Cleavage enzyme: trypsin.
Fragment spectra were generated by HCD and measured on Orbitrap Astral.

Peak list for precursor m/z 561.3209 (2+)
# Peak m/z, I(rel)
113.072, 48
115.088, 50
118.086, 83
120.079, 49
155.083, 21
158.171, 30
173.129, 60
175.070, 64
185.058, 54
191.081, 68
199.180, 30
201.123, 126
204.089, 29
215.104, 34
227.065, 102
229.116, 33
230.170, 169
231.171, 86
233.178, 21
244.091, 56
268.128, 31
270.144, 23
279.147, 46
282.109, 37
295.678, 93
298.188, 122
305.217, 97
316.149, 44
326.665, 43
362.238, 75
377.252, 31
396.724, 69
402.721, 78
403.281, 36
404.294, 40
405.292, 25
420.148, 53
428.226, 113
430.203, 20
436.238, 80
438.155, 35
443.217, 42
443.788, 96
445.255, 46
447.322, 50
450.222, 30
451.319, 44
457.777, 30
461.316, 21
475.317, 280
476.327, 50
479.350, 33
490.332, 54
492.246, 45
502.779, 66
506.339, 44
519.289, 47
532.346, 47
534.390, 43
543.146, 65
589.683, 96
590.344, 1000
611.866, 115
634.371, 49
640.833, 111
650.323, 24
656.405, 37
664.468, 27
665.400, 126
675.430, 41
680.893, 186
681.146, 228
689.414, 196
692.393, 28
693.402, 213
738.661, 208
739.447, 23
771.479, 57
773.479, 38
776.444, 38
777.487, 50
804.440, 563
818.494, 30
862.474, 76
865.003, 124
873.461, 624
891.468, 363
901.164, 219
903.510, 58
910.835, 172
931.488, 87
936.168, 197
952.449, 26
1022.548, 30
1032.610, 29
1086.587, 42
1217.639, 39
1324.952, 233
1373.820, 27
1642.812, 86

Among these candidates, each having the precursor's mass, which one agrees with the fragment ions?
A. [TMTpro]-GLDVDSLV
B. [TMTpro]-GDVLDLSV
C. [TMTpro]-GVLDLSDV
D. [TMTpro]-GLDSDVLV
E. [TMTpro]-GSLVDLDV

Candidate A: [TMTpro]-GLDVDSLV. For the b and y ions, the match counts are 8 for A, 4 for B, 3 for C, 6 for D and 3 for E.

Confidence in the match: firm
Ions assigned: 118.09 = y1+; 231.17 = y2+; 316.15 = int DSL; 362.24 = b1+; 447.32 = a2+; 475.32 = b2+; 590.34 = b3+; 689.41 = b4+; 776.44 = a5+; 804.44 = b5+; 873.46 = b6-H2O+; 891.47 = b6+